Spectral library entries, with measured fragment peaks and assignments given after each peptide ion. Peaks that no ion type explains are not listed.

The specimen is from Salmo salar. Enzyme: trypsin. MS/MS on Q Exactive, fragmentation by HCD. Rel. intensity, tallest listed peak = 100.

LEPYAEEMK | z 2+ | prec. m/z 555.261
102.055 13 Imm-E
129.102 16 y1-H2O
130.086 9 y1-NH3
136.075 17 Imm-Y
147.112 20 y1
201.087 10 internal-AE
207.112 5 internal-YA-CO
215.138 100 a2
233.128 47 internal-PY-CO
235.108 4 internal-YA
243.133 36 b2
259.092 6 internal-EE
260.144 5 y2-H2O
261.122 19 internal-PY
278.152 31 y2
330.129 12 internal-AEE
332.161 16 internal-PYA
364.149 4 internal-YAE
389.185 10 y3-H2O
407.195 7 y3
434.198 43 y7++
461.199 12 internal-EPYA
493.191 4 internal-YAEE
518.224 5 y4-H2O
536.234 11 y4
590.241 15 y5-NH3
607.273 45 y5
721.281 6 internal-PYAEEM
770.338 42 y6
867.386 52 y7
Match probability: 99%